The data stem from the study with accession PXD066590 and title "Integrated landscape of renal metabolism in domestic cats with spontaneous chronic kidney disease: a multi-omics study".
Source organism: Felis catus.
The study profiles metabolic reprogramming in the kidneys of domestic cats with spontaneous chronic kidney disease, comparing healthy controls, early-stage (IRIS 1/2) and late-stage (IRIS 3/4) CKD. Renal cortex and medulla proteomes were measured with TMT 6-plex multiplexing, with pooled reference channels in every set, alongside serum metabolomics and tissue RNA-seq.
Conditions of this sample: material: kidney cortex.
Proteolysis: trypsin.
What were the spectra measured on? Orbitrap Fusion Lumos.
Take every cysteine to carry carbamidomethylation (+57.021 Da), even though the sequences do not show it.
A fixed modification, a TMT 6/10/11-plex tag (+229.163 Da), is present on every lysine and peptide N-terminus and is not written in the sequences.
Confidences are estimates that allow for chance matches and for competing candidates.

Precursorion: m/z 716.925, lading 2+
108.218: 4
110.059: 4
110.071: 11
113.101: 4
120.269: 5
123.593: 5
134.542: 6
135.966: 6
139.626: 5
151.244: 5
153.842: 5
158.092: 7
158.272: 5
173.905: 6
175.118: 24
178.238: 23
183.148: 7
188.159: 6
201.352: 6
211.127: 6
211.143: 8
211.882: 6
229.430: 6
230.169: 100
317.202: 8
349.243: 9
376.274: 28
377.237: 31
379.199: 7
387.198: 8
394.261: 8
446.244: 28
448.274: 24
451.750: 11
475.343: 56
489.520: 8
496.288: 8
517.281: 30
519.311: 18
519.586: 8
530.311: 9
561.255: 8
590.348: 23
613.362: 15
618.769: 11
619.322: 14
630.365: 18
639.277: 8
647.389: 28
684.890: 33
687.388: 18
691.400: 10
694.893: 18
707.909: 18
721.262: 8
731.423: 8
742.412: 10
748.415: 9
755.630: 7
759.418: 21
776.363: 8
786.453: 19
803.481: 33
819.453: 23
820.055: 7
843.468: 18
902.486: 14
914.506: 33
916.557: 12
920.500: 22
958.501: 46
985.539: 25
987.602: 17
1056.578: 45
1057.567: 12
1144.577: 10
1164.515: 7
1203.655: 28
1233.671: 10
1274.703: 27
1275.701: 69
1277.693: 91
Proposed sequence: SEALGVGDVK (prob. 0.99)
Modified residues: only the fixed ones | Theoretical neutral mass: 1431.8339 Da | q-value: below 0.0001 | Species: Felis catus
Explained peaks: y1 at 376.27 | y2 at 475.34 | y4 at 647.39 | y6 at 803.48 | y7 at 916.56 | y8 at 987.60 | b1 at 317.20 | b2 at 446.24 | b3 at 517.28 | b4 at 630.37 | b5 at 687.39 | b6 at 786.45 | b7 at 843.47 | b8 at 958.50 | b9 at 1057.57 | whole tag at 230.17
Likely also present: FAAATGATPIAGR (2+), giving y1 at 175.12 | b2 at 448.27 | b3 at 519.31 | b4 at 590.35 | b5 at 691.40 | b6 at 748.42 | b7 at 819.45 | y10 at 914.51 | b8 at 920.50 | y11 at 985.54 | y12 at 1056.58